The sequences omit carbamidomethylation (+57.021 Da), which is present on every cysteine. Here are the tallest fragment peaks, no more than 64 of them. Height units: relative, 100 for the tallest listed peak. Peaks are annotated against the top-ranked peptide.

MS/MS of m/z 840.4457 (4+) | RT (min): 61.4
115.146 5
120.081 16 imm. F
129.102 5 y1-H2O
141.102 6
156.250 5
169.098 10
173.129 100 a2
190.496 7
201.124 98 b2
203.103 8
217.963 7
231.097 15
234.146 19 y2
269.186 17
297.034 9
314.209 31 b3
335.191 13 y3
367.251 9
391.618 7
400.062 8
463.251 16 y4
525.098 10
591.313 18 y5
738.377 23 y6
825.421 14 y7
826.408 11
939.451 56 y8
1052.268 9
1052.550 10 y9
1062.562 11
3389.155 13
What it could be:
- SLIPSYIRDSTVAVVVYDITNLNSFQQTSK (confidence 0.90)
Formula: C150H240N38O49
Calculated mass: 3357.7456 Da
Matched intensity: 72%
Protein: Ras-related protein Rab-6B (RAB6B, Q9NRW1)
Residues: 77-106
Measured neutral mass: 3357.754 Da
Order not fixed by the main ion series: S1-L2, P4-N21, S29-K30

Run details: Origin (species): Homo sapiens. Digestion was done with trypsin. Tandem mass spectra were obtained by HCD.